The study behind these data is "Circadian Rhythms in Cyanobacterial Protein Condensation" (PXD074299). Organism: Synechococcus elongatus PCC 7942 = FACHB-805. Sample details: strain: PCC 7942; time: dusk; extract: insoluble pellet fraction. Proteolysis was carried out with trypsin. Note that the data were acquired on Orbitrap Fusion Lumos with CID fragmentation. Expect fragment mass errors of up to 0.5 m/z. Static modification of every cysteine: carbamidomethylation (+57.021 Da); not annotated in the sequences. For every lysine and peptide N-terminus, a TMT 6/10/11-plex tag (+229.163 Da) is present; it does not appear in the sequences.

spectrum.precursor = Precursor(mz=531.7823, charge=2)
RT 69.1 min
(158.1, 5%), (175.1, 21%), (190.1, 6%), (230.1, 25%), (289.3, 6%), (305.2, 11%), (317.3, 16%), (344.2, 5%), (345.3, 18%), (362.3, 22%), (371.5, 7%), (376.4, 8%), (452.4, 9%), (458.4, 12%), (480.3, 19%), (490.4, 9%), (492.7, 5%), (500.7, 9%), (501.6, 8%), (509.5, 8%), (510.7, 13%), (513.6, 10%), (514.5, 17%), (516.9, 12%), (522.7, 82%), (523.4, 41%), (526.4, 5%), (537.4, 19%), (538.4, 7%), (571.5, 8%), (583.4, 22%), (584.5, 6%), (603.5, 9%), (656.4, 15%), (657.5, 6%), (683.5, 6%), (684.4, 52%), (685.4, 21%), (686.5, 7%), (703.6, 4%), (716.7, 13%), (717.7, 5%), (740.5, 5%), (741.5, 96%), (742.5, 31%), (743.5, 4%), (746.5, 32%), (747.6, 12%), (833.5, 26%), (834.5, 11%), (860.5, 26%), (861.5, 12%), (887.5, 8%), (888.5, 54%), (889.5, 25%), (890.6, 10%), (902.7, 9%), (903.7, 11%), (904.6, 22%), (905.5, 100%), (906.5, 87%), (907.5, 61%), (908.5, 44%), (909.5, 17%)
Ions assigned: 175.1 (y1 +R), 526.4 (y4 +FGF), 583.4 (y5 +G), 746.5 (y6 +Y), 317.3 (b1 +S), 480.3 (b2 +Y), 537.4 (b3 +G), 684.4 (b4 +F), 741.5 (b5 +G), 888.5 (b6 +F), 158.1 (y1-NH3), 362.3 (y3-NH3), 289.3 (a1), 452.4 (a2), 656.4 (a4), 860.5 (a6), 522.7 (precursor-H2O 2+), 538.4 (b3 iso1), 584.5 (y5 iso1), 685.4 (b4 iso1), 742.5 (b5 iso1), 747.6 (y6 iso1), 889.5 (b6 iso1)
Putative IDs:
  SYGFGFR 99%
Modified residues: only the fixed ones
Formula: C48[13C]4H72N11[15N]O12
Matched intensity: 46%
Protein: Antitoxin SocA-like Panacea domain-containing protein (Synpcc7942_0762, Q31Q75)
Measured neutral mass: 1061.550 Da
Order taken from the database: none